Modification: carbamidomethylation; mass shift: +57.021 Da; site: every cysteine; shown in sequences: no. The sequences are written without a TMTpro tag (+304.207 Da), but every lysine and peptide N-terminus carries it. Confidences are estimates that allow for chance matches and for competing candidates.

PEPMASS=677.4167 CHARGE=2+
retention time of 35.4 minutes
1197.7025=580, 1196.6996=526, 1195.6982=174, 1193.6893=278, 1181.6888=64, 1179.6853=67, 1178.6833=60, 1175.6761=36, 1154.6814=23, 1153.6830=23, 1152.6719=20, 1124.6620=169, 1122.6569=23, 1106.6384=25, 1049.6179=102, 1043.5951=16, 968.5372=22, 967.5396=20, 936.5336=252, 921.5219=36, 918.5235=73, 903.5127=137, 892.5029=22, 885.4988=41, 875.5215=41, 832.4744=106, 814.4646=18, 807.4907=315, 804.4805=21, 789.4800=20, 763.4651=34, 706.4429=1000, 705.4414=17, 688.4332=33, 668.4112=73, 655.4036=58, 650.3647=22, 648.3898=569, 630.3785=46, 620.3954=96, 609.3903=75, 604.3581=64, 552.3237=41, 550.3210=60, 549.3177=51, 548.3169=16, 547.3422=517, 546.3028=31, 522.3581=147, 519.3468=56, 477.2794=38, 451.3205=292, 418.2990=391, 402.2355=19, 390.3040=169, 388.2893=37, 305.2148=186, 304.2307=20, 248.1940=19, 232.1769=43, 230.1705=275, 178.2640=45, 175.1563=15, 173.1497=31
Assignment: LETPSAK - 99%
Formula: C48[13C]14H106N10[15N]4O18
Precursor mass error: +2.1 ppm
Bond coverage: 6 of 6
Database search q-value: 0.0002
Source protein: Long-chain specific acyl-CoA dehydrogenase, mitochondrial (Acadl, P51174)
Taxon: Mus musculus
Measured neutral mass: 1352.819 Da
Assignments:
intact tag: 305.2148
a1: 390.3040
b1: 418.2990
y1: 451.3205
a2: 519.3468
y2: 522.3581
b2: 547.3422
y3: 609.3903
a3: 620.3954
b3-H2O: 630.3785
b3: 648.3898
parent-H2O^2+: 668.4112
y4-H2O: 688.4332
y4: 706.4429
y5-H2O: 789.4800
a5: 804.4805
y5: 807.4907
b5-H2O: 814.4646
b5: 832.4744
a6: 875.5215
b6-H2O: 885.4988
b6: 903.5127
y6-H2O: 918.5235
y6: 936.5336

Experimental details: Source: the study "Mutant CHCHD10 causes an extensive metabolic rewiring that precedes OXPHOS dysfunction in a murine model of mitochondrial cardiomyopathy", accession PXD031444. This one is from Mus musculus. Experimental condition: material: heart. The sample was digested using trypsin. Instrument and fragmentation method: Orbitrap Fusion Lumos, HCD.